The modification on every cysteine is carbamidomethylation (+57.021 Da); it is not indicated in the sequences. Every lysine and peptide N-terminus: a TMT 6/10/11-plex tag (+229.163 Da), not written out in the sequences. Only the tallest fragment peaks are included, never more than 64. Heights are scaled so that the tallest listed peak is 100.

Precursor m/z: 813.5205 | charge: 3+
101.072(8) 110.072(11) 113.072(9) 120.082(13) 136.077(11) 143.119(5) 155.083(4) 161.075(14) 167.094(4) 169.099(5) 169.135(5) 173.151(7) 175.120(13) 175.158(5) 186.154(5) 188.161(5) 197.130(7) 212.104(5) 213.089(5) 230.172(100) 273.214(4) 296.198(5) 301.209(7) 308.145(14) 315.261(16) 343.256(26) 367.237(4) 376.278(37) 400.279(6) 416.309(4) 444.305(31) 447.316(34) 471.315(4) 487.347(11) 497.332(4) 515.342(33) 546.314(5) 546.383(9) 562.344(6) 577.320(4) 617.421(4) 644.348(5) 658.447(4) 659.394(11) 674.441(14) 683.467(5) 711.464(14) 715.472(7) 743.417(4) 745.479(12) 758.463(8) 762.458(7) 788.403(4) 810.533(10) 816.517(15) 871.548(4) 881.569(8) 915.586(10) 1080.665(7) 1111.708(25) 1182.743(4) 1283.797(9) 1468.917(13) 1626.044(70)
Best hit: LTAPVVAAGAVAKKWLR
How sure: 99%
Modified residues: only the fixed ones | Chemical formula: C106[13C]12H199N26[15N]3O25 | Precursor mass error: -4.5 ppm | Intensity explained: 38% | Taxon: Cupriavidus necator | Observed mass: 2437.540 Da
Peak labels: 175.120 = y1; 715.472 = y8²⁺; 343.256 = b1; 444.305 = b2; 515.342 = b3; 711.464 = b5; 810.533 = b6; 881.569 = b7; 1080.665 = b10; 497.332 = b3-H2O; 315.261 = a1; 416.309 = a2; 487.347 = a3; 683.467 = a5; 296.198 = int(PVV); 367.237 = int(APVV); 230.172 = whole tag

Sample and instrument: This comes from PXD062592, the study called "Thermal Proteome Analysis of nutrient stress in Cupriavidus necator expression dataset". Sample organism: Cupriavidus necator H16. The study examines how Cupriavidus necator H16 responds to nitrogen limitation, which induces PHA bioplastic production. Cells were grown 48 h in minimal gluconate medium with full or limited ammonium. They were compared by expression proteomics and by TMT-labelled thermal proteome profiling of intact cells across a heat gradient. Conditions of this sample: strain: H16; material: cells. Proteins were cut into peptides with trypsin. Instrument of acquisition: Q Exactive. The peak lists were processed by MaxQuant, which moves fragments of known charge to their 1+ m/z.